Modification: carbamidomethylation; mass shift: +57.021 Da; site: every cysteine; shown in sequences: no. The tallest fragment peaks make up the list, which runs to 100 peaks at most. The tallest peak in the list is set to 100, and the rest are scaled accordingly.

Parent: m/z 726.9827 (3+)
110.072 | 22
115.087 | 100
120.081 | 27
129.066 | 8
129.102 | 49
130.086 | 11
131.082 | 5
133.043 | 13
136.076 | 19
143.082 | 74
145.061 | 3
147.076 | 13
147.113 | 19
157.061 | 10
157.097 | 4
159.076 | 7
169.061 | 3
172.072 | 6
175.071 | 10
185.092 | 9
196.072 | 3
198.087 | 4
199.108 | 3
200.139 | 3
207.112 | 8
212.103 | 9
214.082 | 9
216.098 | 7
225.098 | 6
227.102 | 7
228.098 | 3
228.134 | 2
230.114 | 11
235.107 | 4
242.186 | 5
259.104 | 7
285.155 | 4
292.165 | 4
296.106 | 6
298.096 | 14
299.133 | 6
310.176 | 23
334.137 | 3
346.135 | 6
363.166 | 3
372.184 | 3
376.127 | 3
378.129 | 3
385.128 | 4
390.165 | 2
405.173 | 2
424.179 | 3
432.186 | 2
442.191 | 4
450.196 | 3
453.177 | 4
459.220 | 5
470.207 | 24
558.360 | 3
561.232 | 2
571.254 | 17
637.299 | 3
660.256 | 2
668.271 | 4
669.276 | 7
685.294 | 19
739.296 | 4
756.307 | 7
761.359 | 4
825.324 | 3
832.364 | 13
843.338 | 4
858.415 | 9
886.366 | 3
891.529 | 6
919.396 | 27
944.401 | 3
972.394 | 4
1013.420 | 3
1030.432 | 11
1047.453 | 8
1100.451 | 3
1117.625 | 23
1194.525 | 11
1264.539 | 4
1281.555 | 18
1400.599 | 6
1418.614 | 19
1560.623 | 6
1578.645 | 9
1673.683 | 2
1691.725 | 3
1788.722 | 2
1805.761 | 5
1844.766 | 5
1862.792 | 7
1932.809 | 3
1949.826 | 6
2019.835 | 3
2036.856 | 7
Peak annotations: 147.113 [y1 +K], 310.176 [y2 +Y], 470.207 [y3 +C], 571.254 [y4 +T], 685.294 [y5 +N], 832.364 [y6 +F], 919.396 [y7 +S], 1047.453 [y8 +Q], 1194.525 [y9 +F], 1281.555 [y10 +S], 1418.614 [y11 +H], 1578.645 [y12 +C], 1691.725 [y13 +L], 1805.761 [y14 +N], 1862.792 [y15 +G], 1949.826 [y16 +S], 2036.856 [y17 +S], 143.082 [b2 +AA], 230.114 [b3 +S], 129.102 [y1-H2O], 130.086 [y1-NH3], 292.165 [y2-H2O], 147.076 [y2-NH3^2+], 453.177 [y3-NH3], 668.271 [y5-NH3], 1030.432 [y8-NH3], 1264.539 [y10-NH3], 1400.599 [y11-H2O], 1560.623 [y12-H2O], 1932.809 [y16-NH3], 2019.835 [y17-NH3], 212.103 [b3-H2O], 299.133 [b4-H2O], 115.087 [a2], 131.082 [internal AS-CO], 145.061 [internal SG], 157.061 [internal SS-H2O], 159.076 [internal AS], 172.072 [internal GN], 175.071 [internal SS], 198.087 [internal QS-H2O], 200.139 [internal NL-CO], 207.112 [internal SF-CO], 216.098 [internal QS], 225.098 [internal HS], 228.134 [internal NL], 235.107 [internal SF], 259.104 [internal SGN], 285.155 [internal GNL], 298.096 [internal CH], 346.135 [internal SSGN], 363.166 [internal SFQ], 376.127 [internal NTC], 385.128 [internal CHS], 450.196 [internal SFQS], 110.072 [Imm-H], 120.081 [Imm-F], 133.043 [Imm-C(cam)], 136.076 [Imm-Y]
ID: AASSGNLCHSFQSFNTCYK (99%)
Error: +0.2 ppm
Matched intensity: 80%
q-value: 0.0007
Taxon: Spodoptera frugiperda
Measured neutral mass: 2177.926 Da
Stretches of unproven order: none

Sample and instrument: The study covers Spodoptera frugiperda and Trichoplusia ni. The sample: strain: Sf21; material: cells; extract: tryptic peptides, high pH reversed-phase prefractionated; method: MaxQuant Andromeda peak list, HCD FTMS. The protease here was trypsin. Fragments with a clear isotope pattern were recalculated as singly charged ions.